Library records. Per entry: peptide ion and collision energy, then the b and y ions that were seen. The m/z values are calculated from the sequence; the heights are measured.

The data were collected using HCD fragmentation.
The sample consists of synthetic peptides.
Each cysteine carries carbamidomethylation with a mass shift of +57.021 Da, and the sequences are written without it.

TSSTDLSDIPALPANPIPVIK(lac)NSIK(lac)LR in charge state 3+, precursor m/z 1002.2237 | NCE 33
    1311.799 , 100 y10
    656.403 , 12 y10 2+
    1002.594 , 11 y7
    1521.936 , 10 y12
    1115.678 , 10 y8
    1201.595 , 8 b12
    807.337 , 8 b8
    175.119 , 8 y1
    802.478 , 8 y6
    920.421 , 7 b9
    1088.511 , 6 b11
    902.538 , 5 y15 2+
    488.319 , 4 y3
    288.203 , 4 y2
    605.278 , 3 b6
    688.435 , 2 y5
    492.194 , 2 b5
    1424.884 , 2 y11
    601.403 , 2 y4
    1214.747 , 2 y9
    558.343 , 2 y8 2+
    189.087 , 2 b2
    1804.069 , 1 y15
    1017.474 , 1 b10

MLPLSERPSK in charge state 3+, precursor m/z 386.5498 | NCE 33
    703.373 , 100 y6
    816.457 , 61 y7
    457.259 , 19 y8 2+
    487.299 , 13 y4
    147.113 , 12 y1
    331.198 , 10 y3
    616.341 , 9 y5
    352.190 , 8 y6 2+
    408.732 , 7 y7 2+
    234.145 , 6 y2
    245.132 , 6 b2

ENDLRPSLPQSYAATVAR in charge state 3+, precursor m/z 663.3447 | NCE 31
    588.346 , 100 y6
    838.442 , 97 y8
    925.474 , 97 b8
    517.309 , 77 y5
    907.458 , 57 b17 2+
    751.410 , 46 y7
    966.500 , 45 y9
    532.280 , 36 y10 2+
    175.119 , 35 y1
    446.272 , 32 y4
    1063.553 , 24 y10
    872.971 , 18 y16 2+
    628.305 , 17 b5
    511.767 , 16 b9 2+
    812.390 , 12 b7
    345.224 , 11 y3
    244.093 , 11 b2
    246.156 , 10 y2
    619.312 , 10 b11 2+
    1150.585 , 9 b10
    815.457 , 8 y15 2+
    758.915 , 8 y14 2+
    822.405 , 7 b15 2+
    575.796 , 6 b10 2+
    1237.617 , 6 b11
    463.241 , 5 b8 2+
    376.208 , 3 y7 2+
    259.158 , 2 y5 2+
    680.865 , 2 y13 2+
    1022.527 , 2 b9
    363.182 , 2 b6 2+
    725.358 , 2 b6
    1400.680 , 2 b12
    419.725 , 1 y8 2+
    483.754 , 1 y9 2+
    588.822 , 1 y11 2+
    700.844 , 1 b12 2+
    406.698 , 1 b7 2+
    1360.722 , 1 y13

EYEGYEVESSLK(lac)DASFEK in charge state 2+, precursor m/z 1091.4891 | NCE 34
    581.293 , 100 y5
    1183.584 , 99 y10
    293.113 , 97 b2
    1312.627 , 94 y11
    696.320 , 88 y6
    510.256 , 76 y4
    896.436 , 69 y7
    1411.695 , 65 y12
    1096.552 , 64 y9
    1540.738 , 48 y13
    147.113 , 47 y1
    479.177 , 34 b4
    1009.520 , 29 y8
    423.224 , 25 y3

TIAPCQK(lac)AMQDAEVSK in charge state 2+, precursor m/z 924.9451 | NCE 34
    978.456 , 100 y9
    215.139 , 87 b2
    234.145 , 74 y2
    907.419 , 63 y8
    1178.572 , 59 y10
    333.213 , 40 y3
    533.293 , 39 y5
    1306.631 , 31 y11
    648.320 , 30 y6
    776.378 , 28 y7
    462.256 , 22 y4
    147.113 , 22 y1
    286.176 , 15 b3
    1615.745 , 4 b14
    653.819 , 3 y11 2+
    808.376 , 3 b14 2+
    383.229 , 2 b4

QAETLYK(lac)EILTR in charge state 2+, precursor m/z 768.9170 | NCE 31
    994.557 , 100 y7
    831.493 , 54 y6
    631.377 , 38 y5
    1107.641 , 33 y8
    175.119 , 31 y1
    1337.731 , 29 y10
    389.251 , 26 y3
    200.103 , 23 b2
    276.167 , 23 y2
    1208.688 , 22 y9
    502.335 , 20 y4
    329.146 , 14 b3
    1148.583 , 12 b9
    1408.768 , 10 y11
    430.193 , 7 b4
    706.341 , 6 b6
    574.795 , 4 b9 2+
    554.324 , 4 y8 2+
    497.782 , 4 y7 2+
    1035.499 , 4 b8
    669.369 , 3 y10 2+
    543.277 , 2 b5
    906.457 , 1 b7

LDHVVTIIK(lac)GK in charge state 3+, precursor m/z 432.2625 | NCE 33
    404.250 , 100 y3
    517.334 , 67 y4
    366.177 , 57 b3
    204.134 , 41 y2
    465.246 , 31 b4
    564.314 , 30 b5
    147.113 , 17 y1
    665.362 , 12 b6
    630.419 , 12 y5
    731.466 , 7 y6
    333.184 , 5 b6 2+
    229.118 , 5 b2
    259.171 , 4 y4 2+

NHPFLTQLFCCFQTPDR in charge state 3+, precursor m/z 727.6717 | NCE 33
    1083.435 , 100 y8
    923.404 , 79 y7
    387.199 , 67 y3
    838.421 , 65 b7
    488.246 , 65 y4
    951.505 , 62 b8
    763.373 , 56 y6
    175.119 , 50 y1
    1230.503 , 47 y9
    616.305 , 47 y5
    252.109 , 37 b2
    609.314 , 34 b5
    1098.573 , 26 b9
    496.230 , 14 b4
    710.362 , 12 b6
    476.256 , 9 b8 2+
    1343.587 , 8 y10
    419.714 , 8 b7 2+
    355.685 , 7 b6 2+
    290.146 , 6 y2
    1258.604 , 5 b10
    349.162 , 4 b3

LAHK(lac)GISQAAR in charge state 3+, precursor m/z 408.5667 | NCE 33
    317.193 , 100 y3
    532.284 , 95 y5
    175.119 , 82 y1
    579.325 , 58 b5
    445.252 , 47 y4
    322.187 , 30 b3
    246.156 , 30 y2
    522.303 , 14 b4
    902.505 , 13 y8
    702.389 , 13 y7
    290.166 , 9 b5 2+
    692.409 , 9 b6
    323.188 , 5 y6 2+
    185.128 , 5 b2
    645.368 , 3 y6
    223.130 , 2 y4 2+

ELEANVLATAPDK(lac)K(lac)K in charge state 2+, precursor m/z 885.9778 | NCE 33
    759.425 , 100 y5
    1115.631 , 75 y9
    1002.547 , 68 y8
    931.509 , 52 y7
    830.462 , 35 y6
    547.345 , 20 y3
    656.325 , 18 b6
    347.229 , 18 y2
    1328.742 , 17 y11
    243.134 , 13 b2
    1214.699 , 13 y10
    372.177 , 10 b3
    557.257 , 9 b5
    1399.779 , 8 y12
    443.214 , 5 b4
    147.113 , 5 y1
    769.409 , 4 b7
    662.372 , 3 y4

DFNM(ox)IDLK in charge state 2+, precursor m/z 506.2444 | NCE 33
    147.113 , 100 y1
    260.197 , 97 y2
    749.386 , 62 y6
    375.224 , 35 y3
    263.103 , 31 b2
    488.308 , 24 y4
    635.343 , 22 y5
    377.146 , 17 b3
    524.181 , 17 b4

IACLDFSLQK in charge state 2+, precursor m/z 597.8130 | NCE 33
    737.383 , 100 y6
    1010.498 , 83 y8
    850.467 , 72 y7
    1081.535 , 72 y9
    622.356 , 49 y5
    345.159 , 42 b3
    185.128 , 39 b2
    475.287 , 39 y4
    275.171 , 25 y2
    388.255 , 18 y3
    147.113 , 14 y1
    505.752 , 12 y8 2+
    807.371 , 2 b7
    573.270 , 2 b5
    541.271 , 1 y9 2+

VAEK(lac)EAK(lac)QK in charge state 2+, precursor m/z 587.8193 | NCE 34
    147.113 , 100 y1
    675.367 , 82 y5
    171.113 , 58 b2
    875.483 , 56 y6
    546.325 , 55 y4
    1004.526 , 47 y7
    1075.563 , 35 y8
    475.287 , 26 y3
    275.171 , 18 y2